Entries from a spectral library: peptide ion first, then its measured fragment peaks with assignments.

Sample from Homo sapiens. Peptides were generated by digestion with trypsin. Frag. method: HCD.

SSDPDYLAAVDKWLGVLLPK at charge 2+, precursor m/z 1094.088
244.165; 1.00 y2
949.542; 0.41 y17++
1409.851; 0.26 y13
1338.813; 0.21 y12
376.150; 0.21 PDY internal
778.324; 0.21 b7
665.242; 0.20 b6
1168.708; 0.20 y10
213.087; 0.17 DP internal
925.565; 0.17
849.360; 0.17 b8
357.249; 0.16 y3
226.155; 0.16 y2-H2O
1267.776; 0.14 y11
920.399; 0.13 b9
1053.654; 0.12
129.102; 0.12 y1-H2O
489.234; 0.12 PDYL internal
1944.023; 0.11 b18
470.333; 0.11 y4
626.423; 0.11 y6
1166.692; 0.11
147.113; 0.10 y1
1522.941; 0.10 y14
647.227; 0.10 b6-H2O
631.309; 0.09 PDYLAA internal
699.382; 0.09
844.005; 0.09 y15++ isotope
560.271; 0.08 PDYLA internal
1019.462; 0.08 b10
760.313; 0.08 b7-H2O
845.412; 0.08
328.113; 0.08 DPD internal
843.501; 0.07 y15++
502.176; 0.07 b5
1054.680; 0.07
940.527; 0.06
290.098; 0.06 b3
831.347; 0.06 b8-H2O
272.088; 0.06 b3-H2O
1024.619; 0.06
810.524; 0.06
739.510; 0.06 y7
812.466; 0.06
461.240; 0.06
730.380; 0.05
1654.925; 0.05
982.575; 0.05
869.487; 0.05
798.449; 0.05
1096.654; 0.04
1830.936; 0.04 b17
348.155; 0.04
463.180; 0.04
270.180; 0.04 LGV internal
637.248; 0.04 a6
604.261; 0.04
859.930; 0.04
1279.779; 0.04
911.534; 0.04
902.380; 0.04 b9-H2O
1717.861; 0.04
130.086; 0.04 y1-NH3
532.279; 0.04
Certainty: confident

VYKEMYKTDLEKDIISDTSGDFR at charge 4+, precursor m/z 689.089
129.103; 1.00
322.188; 0.79 y2
136.076; 0.77 Y immonium
120.081; 0.47 F immonium
884.374; 0.43 y8
110.072; 0.32
235.144; 0.30 a2
682.319; 0.26 y6
175.119; 0.21 y1
581.267; 0.19 y5
1013.528; 0.15
201.124; 0.14 IS internal
240.135; 0.13 KE-H2O internal
797.344; 0.13 y7
183.150; 0.12
494.236; 0.11 y4
831.417; 0.10
997.450; 0.10 y9
199.181; 0.09 II-CO internal
1083.487; 0.09
292.167; 0.09 YK internal
267.151; 0.08
258.145; 0.08 KE internal
102.056; 0.08 E immonium
158.093; 0.07 y1-NH3
130.087; 0.07
520.276; 0.07 b4
571.317; 0.07
639.305; 0.07
246.157; 0.07
227.176; 0.07 II internal
715.340; 0.06
691.339; 0.06 b17+++
143.118; 0.06
651.320; 0.06 b5
364.235; 0.06
815.399; 0.06
943.452; 0.06
147.113; 0.05
681.357; 0.05
604.269; 0.05
946.523; 0.05
717.345; 0.05
822.396; 0.05 b13++
830.428; 0.05
706.423; 0.05
173.129; 0.05 IS-CO internal
263.139; 0.05 b2
115.087; 0.05
159.092; 0.05
159.113; 0.05
866.362; 0.05 y8-H2O
229.118; 0.05 DL internal
305.163; 0.05 y2-NH3
189.087; 0.05 TS internal
181.098; 0.03
211.144; 0.03
1138.557; 0.03
226.118; 0.03
814.391; 0.03 b6
945.514; 0.03
846.432; 0.03
587.305; 0.03
552.253; 0.03
Certainty: confident